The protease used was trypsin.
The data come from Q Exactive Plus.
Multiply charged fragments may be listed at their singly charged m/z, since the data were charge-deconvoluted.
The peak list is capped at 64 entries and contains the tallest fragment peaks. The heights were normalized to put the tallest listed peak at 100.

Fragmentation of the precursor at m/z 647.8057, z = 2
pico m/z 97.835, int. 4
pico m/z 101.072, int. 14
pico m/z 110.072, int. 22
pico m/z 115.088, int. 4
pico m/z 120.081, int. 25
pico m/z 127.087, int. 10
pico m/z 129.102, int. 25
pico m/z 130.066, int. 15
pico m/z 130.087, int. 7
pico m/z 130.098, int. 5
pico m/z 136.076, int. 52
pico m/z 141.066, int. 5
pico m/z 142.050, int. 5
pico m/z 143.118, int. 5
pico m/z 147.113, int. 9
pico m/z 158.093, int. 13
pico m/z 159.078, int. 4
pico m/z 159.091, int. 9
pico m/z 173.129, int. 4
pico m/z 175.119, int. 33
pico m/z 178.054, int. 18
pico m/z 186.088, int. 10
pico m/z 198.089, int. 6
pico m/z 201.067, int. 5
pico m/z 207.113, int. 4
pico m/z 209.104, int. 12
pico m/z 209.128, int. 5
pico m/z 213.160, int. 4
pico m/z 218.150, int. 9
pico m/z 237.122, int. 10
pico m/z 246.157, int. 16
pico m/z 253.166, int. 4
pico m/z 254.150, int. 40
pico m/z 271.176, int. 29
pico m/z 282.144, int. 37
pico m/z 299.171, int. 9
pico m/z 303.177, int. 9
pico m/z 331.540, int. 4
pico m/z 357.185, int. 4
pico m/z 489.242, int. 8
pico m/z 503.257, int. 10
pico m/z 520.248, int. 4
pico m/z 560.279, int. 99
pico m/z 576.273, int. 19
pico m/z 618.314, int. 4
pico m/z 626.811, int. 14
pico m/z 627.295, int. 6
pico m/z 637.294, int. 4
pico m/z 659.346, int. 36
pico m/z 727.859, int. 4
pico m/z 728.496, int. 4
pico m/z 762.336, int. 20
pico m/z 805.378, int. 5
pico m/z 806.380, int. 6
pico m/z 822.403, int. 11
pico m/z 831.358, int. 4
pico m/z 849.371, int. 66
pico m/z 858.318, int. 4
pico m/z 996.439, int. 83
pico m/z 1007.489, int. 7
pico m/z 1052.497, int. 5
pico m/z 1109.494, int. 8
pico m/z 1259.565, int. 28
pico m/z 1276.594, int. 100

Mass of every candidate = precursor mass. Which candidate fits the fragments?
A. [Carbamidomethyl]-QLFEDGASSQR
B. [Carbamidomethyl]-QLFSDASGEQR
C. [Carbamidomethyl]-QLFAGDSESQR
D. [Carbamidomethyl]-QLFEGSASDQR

[Carbamidomethyl]-QLFSDASGEQR, choice B. Matching the b and y ions to the spectrum gives 6 for A, 9 for B, 6 for C and 7 for D.

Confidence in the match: strong, 85%
Matched peaks: 101.072 imm. Q; 120.081 imm. F; 158.093 a1; 175.119 y1; 186.088 b1; 271.176 a2; 282.144 b2-NH3; 299.171 b2; 303.177 y2; 489.242 y4; 576.273 y5; 762.336 y7; 831.358 y8-H2O; 849.371 y8; 996.439 y9